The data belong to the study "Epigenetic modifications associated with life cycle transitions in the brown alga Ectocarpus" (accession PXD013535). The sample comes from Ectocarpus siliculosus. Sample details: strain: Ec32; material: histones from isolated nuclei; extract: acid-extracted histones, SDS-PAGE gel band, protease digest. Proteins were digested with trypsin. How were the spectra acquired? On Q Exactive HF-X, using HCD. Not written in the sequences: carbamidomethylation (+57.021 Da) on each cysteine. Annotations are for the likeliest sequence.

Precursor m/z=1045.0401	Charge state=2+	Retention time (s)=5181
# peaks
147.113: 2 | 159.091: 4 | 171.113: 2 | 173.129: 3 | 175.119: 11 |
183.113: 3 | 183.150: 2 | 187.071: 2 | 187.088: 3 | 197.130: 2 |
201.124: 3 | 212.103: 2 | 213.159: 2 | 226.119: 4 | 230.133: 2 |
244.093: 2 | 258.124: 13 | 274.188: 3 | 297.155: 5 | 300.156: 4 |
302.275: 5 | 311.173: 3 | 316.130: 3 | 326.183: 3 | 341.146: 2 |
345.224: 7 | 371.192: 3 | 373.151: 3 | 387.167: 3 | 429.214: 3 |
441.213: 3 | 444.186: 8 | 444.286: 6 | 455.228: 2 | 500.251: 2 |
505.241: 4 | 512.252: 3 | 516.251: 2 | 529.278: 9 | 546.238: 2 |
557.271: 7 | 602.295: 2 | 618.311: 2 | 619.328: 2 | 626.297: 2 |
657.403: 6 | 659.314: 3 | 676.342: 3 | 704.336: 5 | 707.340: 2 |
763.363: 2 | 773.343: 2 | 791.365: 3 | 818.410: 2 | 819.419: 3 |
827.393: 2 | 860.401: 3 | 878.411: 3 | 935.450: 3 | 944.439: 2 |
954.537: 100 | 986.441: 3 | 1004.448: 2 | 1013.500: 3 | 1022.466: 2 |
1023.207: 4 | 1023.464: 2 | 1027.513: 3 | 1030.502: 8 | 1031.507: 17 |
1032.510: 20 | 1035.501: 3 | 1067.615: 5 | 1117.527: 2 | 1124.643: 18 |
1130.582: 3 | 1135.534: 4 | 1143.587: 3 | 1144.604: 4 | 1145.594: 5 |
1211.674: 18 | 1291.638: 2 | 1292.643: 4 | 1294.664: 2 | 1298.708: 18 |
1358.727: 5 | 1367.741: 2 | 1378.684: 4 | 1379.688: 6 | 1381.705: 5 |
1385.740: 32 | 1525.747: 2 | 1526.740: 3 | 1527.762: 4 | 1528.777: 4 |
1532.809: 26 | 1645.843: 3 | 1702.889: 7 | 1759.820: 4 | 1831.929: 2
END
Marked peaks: y(1) 175.119, y(2) 274.188, y(3) 345.224, y(4) 444.286, y(6) 657.403, y(9) 954.537, y(10) 1067.615, y(11) 1124.643, y(12) 1211.674, y(13) 1298.708, y(14) 1385.740, y(15) 1532.809, y(17) 1702.889, y(18) 1831.929, b(2) 258.124, b(3) 387.167, b(4) 444.186, b(5) 557.271, b(6) 704.336, b(7) 791.365, b(8) 878.411, b(10) 1022.466, b(11) 1135.534, y(14)-H2O 1367.741, b(8)-H2O 860.401, b(10)-H2O 1004.448, b(11)-H2O 1117.527, a(5) 529.278, a(6) 676.342, internal-GL 171.113, internal-EG 187.071, internal-EN 244.093, internal-EGL 300.156, internal-WE 316.130, internal-WEG 373.151, immonium W 159.091, b(10) isotope 1023.464
ID: AWEGLFSSSGIPAENVVAVR, firm, 99%
Mods: none
Chemical formula: C94H145N25O29
Precursor error: +0.8 ppm
Share of listed intensity explained: 61%
Cleavages seen: 15 of 19
Neutral mass: 2088.066 Da
Residues whose order the peaks leave open: A1-W2, P12-E14, N15-V16